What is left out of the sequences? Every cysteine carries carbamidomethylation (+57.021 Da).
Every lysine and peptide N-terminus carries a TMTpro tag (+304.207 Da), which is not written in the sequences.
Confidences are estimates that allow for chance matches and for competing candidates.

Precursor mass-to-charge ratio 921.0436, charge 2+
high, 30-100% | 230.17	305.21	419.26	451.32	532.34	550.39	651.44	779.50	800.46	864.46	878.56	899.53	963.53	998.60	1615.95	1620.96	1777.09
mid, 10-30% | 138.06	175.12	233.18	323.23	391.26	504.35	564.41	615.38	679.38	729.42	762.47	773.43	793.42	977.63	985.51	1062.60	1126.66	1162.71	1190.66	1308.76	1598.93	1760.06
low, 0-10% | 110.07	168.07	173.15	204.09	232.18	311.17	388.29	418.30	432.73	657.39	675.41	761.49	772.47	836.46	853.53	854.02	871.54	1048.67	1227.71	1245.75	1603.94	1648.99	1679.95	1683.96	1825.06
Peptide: NLM(ox)NAVVQTVK
Chance of being right: 99%
Modified residues: oxidation on M3 | Formula: C68[13C]14H143N17[15N]4O23S | Calculated mass: 1840.0737 Da | Precursor error: -0.6 ppm | Matched intensity: 59% | Backbone bonds with an ion: 10 of 10 | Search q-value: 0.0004 | Neutral mass: 1840.073 Da | Residues the ladder does not order: none
Peak annotations:
| m/z | ion |
|---|---|
| 305.21 | intact tag |
| 391.26 | a1+ |
| 419.26 | b1+ |
| 451.32 | y1+ |
| 504.35 | a2+ |
| 532.34 | b2+ |
| 550.39 | y2+ |
| 615.38 | b3-CH4SO+ |
| 651.44 | y3+ |
| 679.38 | b3+ |
| 729.42 | b4-CH4SO+ |
| 761.49 | y4-H2O+ |
| 762.47 | y4-NH3+ |
| 779.50 | y4+ |
| 793.42 | b4+ |
| 800.46 | b5-CH4SO+ |
| 836.46 | a5+ |
| 864.46 | b5+ |
| 878.56 | y5+ |
| 899.53 | b6-CH4SO+ |
| 963.53 | b6+ |
| 977.63 | y6+ |
| 998.60 | b7-CH4SO+ |
| 1048.67 | y7+ |
| 1062.60 | b7+ |
| 1126.66 | b8-CH4SO+ |
| 1162.71 | y8+ |
| 1190.66 | b8+ |
| 1227.71 | b9-CH4SO+ |
| 1245.75 | y9-CH4SO+ |

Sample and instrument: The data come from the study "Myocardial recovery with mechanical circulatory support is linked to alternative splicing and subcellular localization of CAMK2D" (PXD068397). Sample: Homo sapiens. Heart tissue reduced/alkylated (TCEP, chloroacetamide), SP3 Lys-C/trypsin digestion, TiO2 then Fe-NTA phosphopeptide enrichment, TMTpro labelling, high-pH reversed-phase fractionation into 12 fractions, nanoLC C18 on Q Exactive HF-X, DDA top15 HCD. Digestion: trypsin. The mass spectrometer was Q Exactive HF-X. Where isotope peaks gave a fragment's charge, it was converted to its singly charged m/z.